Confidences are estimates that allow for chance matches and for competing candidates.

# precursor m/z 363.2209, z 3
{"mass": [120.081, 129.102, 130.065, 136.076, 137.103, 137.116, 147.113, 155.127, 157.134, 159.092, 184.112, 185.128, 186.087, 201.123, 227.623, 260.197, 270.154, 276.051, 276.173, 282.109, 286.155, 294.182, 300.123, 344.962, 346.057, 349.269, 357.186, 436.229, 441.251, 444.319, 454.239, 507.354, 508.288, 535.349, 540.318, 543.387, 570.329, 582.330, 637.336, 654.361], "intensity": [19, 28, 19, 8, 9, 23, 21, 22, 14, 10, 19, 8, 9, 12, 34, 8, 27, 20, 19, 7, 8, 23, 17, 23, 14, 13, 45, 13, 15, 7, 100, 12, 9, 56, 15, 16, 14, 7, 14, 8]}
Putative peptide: K[Label:13C(6)15N(2)]LVWVPSDK[Label:13C(6)15N(2)] 99%
PTMs: a heavy SILAC label on K1 and a heavy SILAC label on K9
Chemical formula: C39[13C]12H82N8[15N]4O13
Calculated monoisotopic mass: 1086.6408 Da
Mass error: +0.0 ppm
Intensity explained: 48%
Bonds covered: 6 of 8
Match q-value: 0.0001
Neutral mass: 1086.641 Da
Order taken from the database: K1-V3
Fragment ions:
ion	m/z
y_1-H2O	137.116
y_1	155.127
immonium W	159.092
y_4²⁺	227.623
y_2	270.154
int(VW)	286.155
b_3	349.269
y_3	357.186
y_4-H2O	436.229
y_4	454.239
a_4	507.354
b_4	535.349

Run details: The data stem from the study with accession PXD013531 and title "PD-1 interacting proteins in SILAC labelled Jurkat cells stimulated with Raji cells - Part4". Material from Homo sapiens was analysed. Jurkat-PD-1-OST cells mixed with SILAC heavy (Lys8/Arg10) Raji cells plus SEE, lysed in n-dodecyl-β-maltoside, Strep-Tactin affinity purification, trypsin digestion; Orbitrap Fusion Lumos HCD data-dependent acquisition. Experimental condition: strain: Jurkat T cells with heavy-labelled Raji B cells; material: PD-1-OST affinity-purified complexes from cell lysate; extract: Strep-Tactin affinity purification. The protease here was trypsin. Measured on Orbitrap Fusion Lumos. The peak lists were processed by MaxQuant, which moves fragments of known charge to their 1+ m/z.